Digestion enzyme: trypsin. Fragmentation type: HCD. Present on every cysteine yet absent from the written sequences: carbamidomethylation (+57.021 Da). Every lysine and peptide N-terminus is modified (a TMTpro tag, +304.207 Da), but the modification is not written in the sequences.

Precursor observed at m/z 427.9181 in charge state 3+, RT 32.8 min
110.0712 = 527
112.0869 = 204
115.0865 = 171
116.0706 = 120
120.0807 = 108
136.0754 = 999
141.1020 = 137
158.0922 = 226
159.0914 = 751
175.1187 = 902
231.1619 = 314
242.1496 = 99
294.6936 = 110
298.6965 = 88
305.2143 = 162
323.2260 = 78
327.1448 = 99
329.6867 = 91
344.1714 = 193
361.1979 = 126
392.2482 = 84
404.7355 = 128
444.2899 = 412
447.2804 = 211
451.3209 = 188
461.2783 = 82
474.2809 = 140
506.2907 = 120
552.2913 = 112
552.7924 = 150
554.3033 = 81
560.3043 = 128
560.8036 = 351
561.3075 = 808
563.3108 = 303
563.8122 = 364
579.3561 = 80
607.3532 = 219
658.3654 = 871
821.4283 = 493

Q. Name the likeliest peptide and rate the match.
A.
- RYPSLWR | very strong, 99%

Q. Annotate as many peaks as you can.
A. {"112.09": "imm(R-NH3)", "136.08": "imm(Y)", "158.09": "y1-NH3", "159.09": "imm(W)", "175.12": "y1", "231.16": "b1²⁺", "305.21": "intact tag", "329.69": "y5²⁺", "344.17": "y2-NH3", "361.20": "y2", "404.74": "b4²⁺", "461.28": "b5²⁺", "474.28": "y3", "561.31": "y4", "607.35": "b2-NH3", "658.37": "y5", "821.43": "y6"}

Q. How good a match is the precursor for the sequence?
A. m/z calculated: 427.9178. Resulting error: +0.8 ppm.